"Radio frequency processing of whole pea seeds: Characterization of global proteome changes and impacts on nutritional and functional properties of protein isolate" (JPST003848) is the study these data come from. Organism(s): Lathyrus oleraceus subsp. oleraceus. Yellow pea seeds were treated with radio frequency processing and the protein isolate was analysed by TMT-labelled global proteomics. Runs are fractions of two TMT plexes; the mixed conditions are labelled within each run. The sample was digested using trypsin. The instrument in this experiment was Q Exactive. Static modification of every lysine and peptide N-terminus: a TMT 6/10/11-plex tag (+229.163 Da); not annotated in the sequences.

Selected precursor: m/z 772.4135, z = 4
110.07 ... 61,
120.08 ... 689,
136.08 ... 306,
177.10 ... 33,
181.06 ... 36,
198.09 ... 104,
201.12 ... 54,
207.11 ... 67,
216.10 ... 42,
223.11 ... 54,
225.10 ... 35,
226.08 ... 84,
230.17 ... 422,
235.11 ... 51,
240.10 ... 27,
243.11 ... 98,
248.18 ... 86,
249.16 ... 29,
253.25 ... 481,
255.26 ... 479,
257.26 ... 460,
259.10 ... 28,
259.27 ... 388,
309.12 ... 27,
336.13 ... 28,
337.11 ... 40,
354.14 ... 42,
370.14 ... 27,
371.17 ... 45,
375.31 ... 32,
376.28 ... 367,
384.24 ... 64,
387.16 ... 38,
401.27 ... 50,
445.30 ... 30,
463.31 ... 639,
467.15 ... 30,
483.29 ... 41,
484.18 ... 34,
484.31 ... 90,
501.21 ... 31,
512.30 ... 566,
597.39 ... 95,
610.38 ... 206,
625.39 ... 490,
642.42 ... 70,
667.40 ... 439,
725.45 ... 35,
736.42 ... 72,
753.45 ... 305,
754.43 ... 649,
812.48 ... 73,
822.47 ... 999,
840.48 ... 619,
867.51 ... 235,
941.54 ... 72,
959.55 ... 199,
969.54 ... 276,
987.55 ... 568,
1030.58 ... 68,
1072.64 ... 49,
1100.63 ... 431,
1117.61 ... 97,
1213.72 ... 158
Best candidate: PGQLQSFLLSGNQNQQSYLSGFSK, probability 0.99
Modified residues: only the fixed ones
Formula: C132[13C]8H218N34[15N]2O42
Precursor error: +0.3 ppm
Intensity explained: 78%
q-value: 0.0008
Assignments:
376.28: y1
463.31: y2
610.38: y3
667.40: y4
754.43: y5
867.51: y6
1030.58: y7
1117.61: y8
384.24: b2
512.30: b3
625.39: b4
753.45: b5
840.48: b6
987.55: b7
1100.63: b8
1213.72: b9
445.30: y2-H2O
736.42: b5-NH3
822.47: b6-H2O
969.54: b7-H2O
484.31: a3
597.39: a4
725.45: a5
812.48: a6
959.55: a7
1072.64: a8
198.09: internal QS-H2O
201.12: internal LS
207.11: internal SF-CO
216.10: internal QS
235.11: internal SF
243.11: internal NQ
259.10: internal SGN
371.17: internal QNQ
387.16: internal SGNQ
120.08: F immonium
136.08: Y immonium
230.17: intact tag